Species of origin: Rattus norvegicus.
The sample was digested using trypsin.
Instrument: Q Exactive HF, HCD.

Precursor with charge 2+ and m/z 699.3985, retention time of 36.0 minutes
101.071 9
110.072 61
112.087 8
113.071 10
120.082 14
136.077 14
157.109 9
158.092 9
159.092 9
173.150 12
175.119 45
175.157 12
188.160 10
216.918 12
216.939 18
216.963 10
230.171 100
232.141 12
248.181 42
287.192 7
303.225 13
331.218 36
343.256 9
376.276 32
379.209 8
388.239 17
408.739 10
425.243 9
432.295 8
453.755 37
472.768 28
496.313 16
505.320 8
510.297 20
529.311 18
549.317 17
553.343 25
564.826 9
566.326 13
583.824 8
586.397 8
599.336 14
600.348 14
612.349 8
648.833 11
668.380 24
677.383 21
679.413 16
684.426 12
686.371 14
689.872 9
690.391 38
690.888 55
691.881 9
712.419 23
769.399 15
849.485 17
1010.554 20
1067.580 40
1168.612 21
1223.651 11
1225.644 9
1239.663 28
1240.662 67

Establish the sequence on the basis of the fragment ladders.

Precursor (2+) at m/z 699.3985: neutral mass 1396.782 Da.

From a start of water plus a proton (19.018), the y ions read from the C-terminal end:
y1 175.119: +156.101 = R
y2 232.141: +57.022 = G
y3 379.209: +147.068 = F
y5 549.317: +170.108 = possibly A + V, or G + L/I
y6 686.371: +137.054 = H
y ion 1010.554: +324.183 = a stretch of undetermined residues
y ion 1067.580: +57.026 = G
From the last y ion to the whole peptide (MH+): 330.21 = T with the terminal +229.16

b series, read from the N-terminus, beginning at a proton (1.007):
b1 331.218: +330.211 = T with the terminal +229.16
b2 388.239: +57.021 = G
b4 599.336: +211.097 = possibly N + P
b5 712.419: +113.083 = L/I
b6 849.485: +137.066 = H

These steps get as far as [TMT6plex]-TG[211.097 Da]LH[170.108 Da]FGR, leaving the gaps open. L is written for L/I.

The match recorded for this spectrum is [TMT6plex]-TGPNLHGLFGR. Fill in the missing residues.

211.097 Da is PN, whose residues add up to 211.096.
170.108 Da is GL, whose residues add up to 170.106.
Whole peptide: calculated 1396.778 Da, measured 1396.782.

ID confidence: 99%
Fragment ions: {"230.171": "whole tag", "110.072": "imm. H", "690.888": "p-17^2", "175.119": "y1", "1067.580": "y10", "690.391": "p-18^2", "453.755": "b7^2", "331.218": "b1", "712.419": "b5", "510.297": "b8^2", "1010.554": "y9", "549.317": "y5", "849.485": "b6", "388.239": "b2", "686.371": "y6", "120.082": "imm. F", "599.336": "b4", "303.225": "a1", "232.141": "y2", "684.426": "a5", "425.243": "b6^2", "158.092": "y1-17", "157.109": "y1-18", "379.209": "y3", "583.824": "b9^2", "112.087": "imm. R-17", "612.349": "b10^2"}